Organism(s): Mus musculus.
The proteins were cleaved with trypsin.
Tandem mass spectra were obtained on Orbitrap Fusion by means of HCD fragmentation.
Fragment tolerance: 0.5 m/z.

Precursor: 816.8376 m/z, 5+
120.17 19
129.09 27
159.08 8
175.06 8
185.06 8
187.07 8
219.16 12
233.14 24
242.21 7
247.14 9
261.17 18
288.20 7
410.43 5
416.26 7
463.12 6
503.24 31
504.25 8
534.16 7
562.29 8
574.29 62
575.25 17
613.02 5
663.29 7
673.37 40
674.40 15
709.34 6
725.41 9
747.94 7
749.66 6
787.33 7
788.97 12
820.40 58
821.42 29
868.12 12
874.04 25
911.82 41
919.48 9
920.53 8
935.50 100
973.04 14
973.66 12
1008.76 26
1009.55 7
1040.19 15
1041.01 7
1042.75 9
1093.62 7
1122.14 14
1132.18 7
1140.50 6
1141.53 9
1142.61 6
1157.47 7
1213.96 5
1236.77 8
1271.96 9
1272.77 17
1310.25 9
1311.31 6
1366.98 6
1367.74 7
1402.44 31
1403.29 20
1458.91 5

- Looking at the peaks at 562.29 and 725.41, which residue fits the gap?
  The interval measures 163.12 and matches tyrosine (Y), residue mass 163.06.

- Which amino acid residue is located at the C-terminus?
  Arginine [R].

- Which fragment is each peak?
  y1 +R 175.06
y2 +L 288.20
y3 +Q 416.26
y4 +S 503.24
y5 +A 574.29
y6 +V 673.37
y7 +F 820.40
y8 +V 919.48
y10 +SS 1093.62
b2 +FL 261.17
b4 +SD 463.12
b5 +V 562.29
b6 +Y 725.41
b10 1141.53
b23^2 1310.25
b23^3 874.04
b24^3 +L 911.82
b25^2 +A 1402.44
b25^3 935.50
b26^2 +I 1458.91
b26^3 973.04
a2 233.14
a5 534.16
y19-H2O^2 or y29-H2O^3 1042.75
y4 iso1 504.25
y5 iso1 575.25
y6 iso1 674.40
y7 iso1 821.42

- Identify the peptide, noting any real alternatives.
  FLSDVYPDGFKGHTLTLSERNQLLAIASSVFVASQLR
Certainty: 0.99
Not ruled out: none in contention

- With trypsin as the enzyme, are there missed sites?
  The count is 2, after K11 and R20.

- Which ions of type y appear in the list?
  y1, y2, y3, y4, y5, y6, y7, y8 and y10.